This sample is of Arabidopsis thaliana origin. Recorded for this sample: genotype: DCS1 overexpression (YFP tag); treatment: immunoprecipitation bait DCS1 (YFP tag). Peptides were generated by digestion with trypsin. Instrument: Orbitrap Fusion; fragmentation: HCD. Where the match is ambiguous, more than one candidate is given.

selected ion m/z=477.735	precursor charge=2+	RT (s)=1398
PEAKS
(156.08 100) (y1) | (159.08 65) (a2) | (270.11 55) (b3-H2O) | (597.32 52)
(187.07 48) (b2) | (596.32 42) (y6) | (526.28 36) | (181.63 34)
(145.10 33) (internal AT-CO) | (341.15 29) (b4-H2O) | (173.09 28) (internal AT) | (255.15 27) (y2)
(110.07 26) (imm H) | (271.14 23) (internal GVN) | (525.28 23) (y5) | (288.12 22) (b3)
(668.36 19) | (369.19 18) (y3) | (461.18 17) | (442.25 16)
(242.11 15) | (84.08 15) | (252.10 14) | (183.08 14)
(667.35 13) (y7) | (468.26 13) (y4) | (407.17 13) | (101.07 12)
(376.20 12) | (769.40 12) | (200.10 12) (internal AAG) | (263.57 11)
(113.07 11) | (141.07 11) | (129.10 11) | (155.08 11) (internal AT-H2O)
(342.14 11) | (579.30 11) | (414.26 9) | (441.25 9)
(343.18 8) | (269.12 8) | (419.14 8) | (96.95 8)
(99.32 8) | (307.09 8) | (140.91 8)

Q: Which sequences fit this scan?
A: DATAAGVNVH, 0.99

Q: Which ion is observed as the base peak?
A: m/z 156.08 represents y1, namely the last residue (H), charge 1+.

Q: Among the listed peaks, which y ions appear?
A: y1, y2, y3, y4, y5, y6 and y7.

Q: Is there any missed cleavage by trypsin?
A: No missed sites.

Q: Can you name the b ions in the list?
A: b2 and b3.